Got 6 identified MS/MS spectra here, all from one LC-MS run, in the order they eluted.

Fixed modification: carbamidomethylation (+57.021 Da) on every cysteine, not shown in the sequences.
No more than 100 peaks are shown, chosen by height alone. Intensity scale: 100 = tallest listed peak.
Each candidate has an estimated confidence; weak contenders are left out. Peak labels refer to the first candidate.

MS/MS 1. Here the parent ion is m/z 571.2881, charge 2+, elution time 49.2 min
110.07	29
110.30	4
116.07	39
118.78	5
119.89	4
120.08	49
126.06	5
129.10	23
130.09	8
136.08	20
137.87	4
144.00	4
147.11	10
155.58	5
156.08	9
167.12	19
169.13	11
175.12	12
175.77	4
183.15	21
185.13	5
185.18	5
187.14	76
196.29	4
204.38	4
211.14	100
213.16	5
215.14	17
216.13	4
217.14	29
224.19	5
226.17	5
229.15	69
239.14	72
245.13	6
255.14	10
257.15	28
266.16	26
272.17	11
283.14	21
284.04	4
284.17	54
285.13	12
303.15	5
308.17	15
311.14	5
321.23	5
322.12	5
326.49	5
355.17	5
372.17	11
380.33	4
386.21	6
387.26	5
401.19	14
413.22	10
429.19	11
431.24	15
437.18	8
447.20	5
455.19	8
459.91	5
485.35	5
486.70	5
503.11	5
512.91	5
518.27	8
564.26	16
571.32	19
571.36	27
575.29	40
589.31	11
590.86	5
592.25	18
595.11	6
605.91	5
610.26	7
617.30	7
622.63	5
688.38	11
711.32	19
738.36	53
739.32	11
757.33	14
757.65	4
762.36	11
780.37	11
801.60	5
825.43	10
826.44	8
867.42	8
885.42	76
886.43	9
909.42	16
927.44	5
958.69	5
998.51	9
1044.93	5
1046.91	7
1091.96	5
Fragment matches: 147.11 -> y1, 284.17 -> y2, 431.24 -> y3, 518.27 -> y4, 575.29 -> y5, 738.36 -> y6, 885.42 -> y7, 998.51 -> y8, 257.15 -> b2, 129.10 -> y1-H2O, 130.09 -> y1-NH3, 266.16 -> y2-H2O, 867.42 -> y7-H2O, 239.14 -> b2-H2O, 386.21 -> b3-H2O, 116.07 -> a1, 229.15 -> a2, 283.14 -> internal FY-CO, 285.13 -> internal FH, 311.14 -> internal FY, 372.17 -> internal SFH, 429.19 -> internal GSFH, 455.19 -> internal FYGS, 110.07 -> Imm-H, 120.08 -> Imm-F, 136.08 -> Imm-Y, 886.43 -> y7 isotope
Potential peptides:
- (ac)-TLFYGSFHK (very strong)
Calculated mass: 1140.5604 Da
Error: +1.1 ppm
Share of listed intensity explained: 48%
Neutral mass: 1140.562 Da

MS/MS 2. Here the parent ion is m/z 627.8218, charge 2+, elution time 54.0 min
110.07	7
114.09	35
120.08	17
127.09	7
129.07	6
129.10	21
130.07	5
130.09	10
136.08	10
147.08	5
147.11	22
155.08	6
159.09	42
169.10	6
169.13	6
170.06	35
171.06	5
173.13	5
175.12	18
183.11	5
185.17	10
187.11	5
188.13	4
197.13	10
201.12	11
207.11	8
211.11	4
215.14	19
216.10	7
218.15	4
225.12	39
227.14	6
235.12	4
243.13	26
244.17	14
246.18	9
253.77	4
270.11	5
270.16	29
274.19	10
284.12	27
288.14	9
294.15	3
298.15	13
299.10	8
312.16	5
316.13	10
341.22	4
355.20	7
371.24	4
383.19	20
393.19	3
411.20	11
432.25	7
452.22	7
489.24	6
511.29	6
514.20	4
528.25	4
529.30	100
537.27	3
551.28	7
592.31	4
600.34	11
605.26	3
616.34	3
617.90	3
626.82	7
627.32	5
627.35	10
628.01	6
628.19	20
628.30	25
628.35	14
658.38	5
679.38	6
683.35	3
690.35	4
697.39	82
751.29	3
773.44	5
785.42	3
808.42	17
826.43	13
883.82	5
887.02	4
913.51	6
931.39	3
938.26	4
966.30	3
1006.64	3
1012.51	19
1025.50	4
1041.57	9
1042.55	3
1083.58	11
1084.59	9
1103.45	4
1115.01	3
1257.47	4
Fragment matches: 147.11 -> y1, 246.18 -> y2, 432.25 -> y4, 529.30 -> y5, 600.34 -> y6, 697.39 -> y7, 826.43 -> y8, 1012.51 -> y9, 243.13 -> b2, 129.10 -> y1-H2O, 130.09 -> y1-NH3, 511.29 -> y5-H2O, 679.38 -> y7-H2O, 808.42 -> y8-H2O, 225.12 -> b2-H2O, 411.20 -> b3-H2O, 114.09 -> a1, 215.14 -> a2, 127.09 -> internal PG-CO, 155.08 -> internal PG, 169.10 -> internal PA, 284.12 -> internal PGE, 288.14 -> internal TW, 316.13 -> internal WE, 383.19 -> internal PGEV, 452.22 -> internal PAPGE, 551.28 -> internal PAPGEV, 159.09 -> Imm-W
Potential peptides:
- (ac)-VTWEPAPGEVK (very strong)
Calculated mass: 1253.6292 Da
Error: -0.1 ppm
Share of listed intensity explained: 53%
Neutral mass: 1253.629 Da

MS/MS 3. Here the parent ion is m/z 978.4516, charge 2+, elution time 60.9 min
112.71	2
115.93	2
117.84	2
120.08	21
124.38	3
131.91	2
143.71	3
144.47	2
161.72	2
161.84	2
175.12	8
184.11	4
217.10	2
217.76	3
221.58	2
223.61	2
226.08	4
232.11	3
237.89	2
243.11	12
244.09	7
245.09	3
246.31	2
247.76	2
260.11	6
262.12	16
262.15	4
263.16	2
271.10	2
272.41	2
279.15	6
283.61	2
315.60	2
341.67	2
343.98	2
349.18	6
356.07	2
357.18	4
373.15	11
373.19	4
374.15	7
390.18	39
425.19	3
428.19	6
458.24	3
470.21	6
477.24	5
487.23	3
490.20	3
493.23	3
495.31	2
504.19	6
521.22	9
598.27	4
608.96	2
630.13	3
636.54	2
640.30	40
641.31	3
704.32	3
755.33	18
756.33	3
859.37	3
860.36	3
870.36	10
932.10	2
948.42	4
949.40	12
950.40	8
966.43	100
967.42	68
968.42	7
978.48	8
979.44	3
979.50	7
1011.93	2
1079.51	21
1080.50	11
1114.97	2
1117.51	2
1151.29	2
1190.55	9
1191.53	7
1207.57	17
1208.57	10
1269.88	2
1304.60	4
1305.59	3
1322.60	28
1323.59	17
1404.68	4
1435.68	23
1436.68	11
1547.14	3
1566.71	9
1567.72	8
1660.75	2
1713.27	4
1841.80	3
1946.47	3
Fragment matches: 175.12 -> y1, 262.15 -> y2, 349.18 -> y3, 477.24 -> y4, 640.30 -> y5, 755.33 -> y6, 966.43 -> y8, 1079.51 -> y9, 1207.57 -> y10, 1322.60 -> y11, 1435.68 -> y12, 1566.71 -> y13, 262.12 -> b2, 390.18 -> b3, 521.22 -> b4, 948.42 -> y8-H2O, 949.40 -> y8-NH3, 1190.55 -> y10-NH3, 1304.60 -> y11-H2O, 245.09 -> b2-NH3, 373.15 -> b3-NH3, 504.19 -> b4-NH3, 859.37 -> b7-H2O, 493.23 -> a4, 232.11 -> internal QM-CO, 243.11 -> internal NQ, 244.09 -> internal N(deam)Q, 260.11 -> internal QM, 357.18 -> internal LN(deam)Q, 373.19 -> internal QML, 374.15 -> internal NQM, 487.23 -> internal NQML, 490.20 -> internal PNDY, 120.08 -> Imm-F, 641.31 -> y5 isotope, 756.33 -> y6 isotope, 860.36 -> b7-H2O isotope, 950.40 -> y8-NH3 isotope, 1208.57 -> y10 isotope, 1305.59 -> y11-H2O isotope, 1323.59 -> y11 isotope, 1436.68 -> y12 isotope, 1567.72 -> y13 isotope
Potential peptides:
- FNQMLN(deam)QIPNDYQSSR (very strong)
Calculated mass: 1954.8843 Da
Error: +2.2 ppm
Share of listed intensity explained: 67%
Neutral mass: 1954.889 Da

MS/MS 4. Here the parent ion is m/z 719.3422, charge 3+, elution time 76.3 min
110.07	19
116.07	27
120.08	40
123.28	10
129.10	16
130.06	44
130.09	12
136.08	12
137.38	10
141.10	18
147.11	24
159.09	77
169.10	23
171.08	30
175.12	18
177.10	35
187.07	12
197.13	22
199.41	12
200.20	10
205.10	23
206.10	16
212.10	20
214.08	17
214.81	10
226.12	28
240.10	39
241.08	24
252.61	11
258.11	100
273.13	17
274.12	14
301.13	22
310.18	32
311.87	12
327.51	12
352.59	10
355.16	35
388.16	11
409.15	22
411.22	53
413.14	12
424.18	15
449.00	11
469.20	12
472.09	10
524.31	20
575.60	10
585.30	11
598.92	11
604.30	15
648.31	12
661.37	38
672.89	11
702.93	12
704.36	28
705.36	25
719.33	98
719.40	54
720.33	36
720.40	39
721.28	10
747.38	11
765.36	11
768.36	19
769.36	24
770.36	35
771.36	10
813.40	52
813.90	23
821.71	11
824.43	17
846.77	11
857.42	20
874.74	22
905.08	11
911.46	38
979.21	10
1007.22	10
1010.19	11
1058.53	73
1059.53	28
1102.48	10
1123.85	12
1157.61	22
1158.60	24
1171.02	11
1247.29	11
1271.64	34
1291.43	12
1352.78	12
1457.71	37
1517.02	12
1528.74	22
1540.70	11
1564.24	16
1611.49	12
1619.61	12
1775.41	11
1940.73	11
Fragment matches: 147.11 -> y1, 310.18 -> y2, 411.22 -> y3, 524.31 -> y4, 661.37 -> y5, 824.43 -> y6, 911.46 -> y7, 1058.53 -> y8, 1157.61 -> y9, 1271.64 -> y10, 1457.71 -> y12, 1528.74 -> y13, 813.40 -> y14++, 258.11 -> b2, 129.10 -> y1-H2O, 130.09 -> y1-NH3, 240.10 -> b2-H2O, 241.08 -> b2-NH3, 116.07 -> a1, 141.10 -> internal PA-CO, 169.10 -> internal PA, 187.07 -> internal GE, 226.12 -> internal PAG, 273.13 -> internal NW-CO, 274.12 -> internal WS, 301.13 -> internal NW, 355.16 -> internal PAGE, 388.16 -> internal NWS, 469.20 -> internal PAGEN, 110.07 -> Imm-H, 120.08 -> Imm-F, 136.08 -> Imm-Y, 159.09 -> Imm-W, 813.90 -> y14++ isotope, 1059.53 -> y8 isotope
Potential peptides:
- (ac)-TNWSPAGENVFSYHITYK (very strong)
Calculated mass: 2155.0011 Da
Error: +1.7 ppm
Share of listed intensity explained: 48%
Neutral mass: 2155.005 Da

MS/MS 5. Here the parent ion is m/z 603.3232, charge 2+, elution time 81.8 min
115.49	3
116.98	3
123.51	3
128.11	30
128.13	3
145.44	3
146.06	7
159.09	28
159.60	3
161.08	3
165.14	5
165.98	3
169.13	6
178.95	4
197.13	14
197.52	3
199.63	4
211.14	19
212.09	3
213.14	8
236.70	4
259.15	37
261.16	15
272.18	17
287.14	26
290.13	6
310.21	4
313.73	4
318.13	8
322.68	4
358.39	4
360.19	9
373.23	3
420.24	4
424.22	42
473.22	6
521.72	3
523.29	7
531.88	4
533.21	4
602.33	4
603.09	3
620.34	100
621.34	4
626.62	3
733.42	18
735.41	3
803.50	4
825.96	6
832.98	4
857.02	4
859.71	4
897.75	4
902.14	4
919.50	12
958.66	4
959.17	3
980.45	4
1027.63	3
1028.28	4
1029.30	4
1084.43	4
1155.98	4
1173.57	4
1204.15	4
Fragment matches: 261.16 -> y3, 424.22 -> y4, 523.29 -> y5, 620.34 -> y6, 733.42 -> y7, 919.50 -> y8, 287.14 -> b2, 473.22 -> b3, 128.11 -> a1, 259.15 -> a2, 169.13 -> internal PV-CO, 197.13 -> internal PV, 211.14 -> internal IP, 290.13 -> internal MW-CO, 310.21 -> internal IPV, 318.13 -> internal MW, 360.19 -> internal PVY, 159.09 -> Imm-W, 621.34 -> y6 isotope
Potential peptides:
- (ac)-LMWIPVYGGK (very strong)
Calculated mass: 1204.6315 Da
Error: +0.3 ppm
Share of listed intensity explained: 67%
Neutral mass: 1204.632 Da

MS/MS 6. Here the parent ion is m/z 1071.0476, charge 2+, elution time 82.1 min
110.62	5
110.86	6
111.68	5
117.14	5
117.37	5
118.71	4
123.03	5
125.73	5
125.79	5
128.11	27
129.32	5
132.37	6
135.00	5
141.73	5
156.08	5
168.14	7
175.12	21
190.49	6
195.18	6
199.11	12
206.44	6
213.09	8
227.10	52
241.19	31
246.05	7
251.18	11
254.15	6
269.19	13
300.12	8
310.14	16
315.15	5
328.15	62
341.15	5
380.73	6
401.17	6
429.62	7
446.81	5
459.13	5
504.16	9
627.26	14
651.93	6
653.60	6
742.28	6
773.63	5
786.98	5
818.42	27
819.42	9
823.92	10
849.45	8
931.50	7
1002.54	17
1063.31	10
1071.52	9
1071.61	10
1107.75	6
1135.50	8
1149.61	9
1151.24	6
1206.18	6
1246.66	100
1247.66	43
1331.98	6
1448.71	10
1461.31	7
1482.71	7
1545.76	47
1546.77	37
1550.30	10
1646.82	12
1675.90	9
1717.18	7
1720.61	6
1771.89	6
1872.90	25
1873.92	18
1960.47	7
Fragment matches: 175.12 -> y1, 818.42 -> y6, 931.50 -> y7, 1002.54 -> y8, 1149.61 -> y9, 1246.66 -> y10, 1448.71 -> y12, 1545.76 -> y13, 1646.82 -> y14, 823.92 -> y14++, 1872.90 -> y16, 269.19 -> b2, 251.18 -> b2-H2O, 128.11 -> a1, 241.19 -> a2, 199.11 -> internal TP, 213.09 -> internal DP, 227.10 -> internal PE, 300.12 -> internal PSD, 310.14 -> internal PET-H2O, 315.15 -> internal WQ, 328.15 -> internal PET, 401.17 -> internal TPSD, 627.26 -> internal PETPSD, 819.42 -> y6 isotope, 1247.66 -> y10 isotope, 1546.77 -> y13 isotope
Potential peptides:
- (ac)-LLPETPSDPFAIWQITDR (very strong)
Calculated mass: 2140.0841 Da
Error: -1.6 ppm
Share of listed intensity explained: 67%
Neutral mass: 2140.081 Da

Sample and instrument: The sample analysed here came from Homo sapiens. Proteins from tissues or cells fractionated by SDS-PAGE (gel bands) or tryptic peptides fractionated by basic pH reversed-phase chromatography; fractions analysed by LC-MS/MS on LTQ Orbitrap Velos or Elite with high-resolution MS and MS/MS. Sample conditions: clinical group: histologically normal; time: adult; material: testis; extract: SDS-PAGE gel protein fractionation; method: gel fractionation, LTQ Orbitrap Elite; fraction: 03. Peptides were generated by digestion with trypsin. Fragmentation | HCD.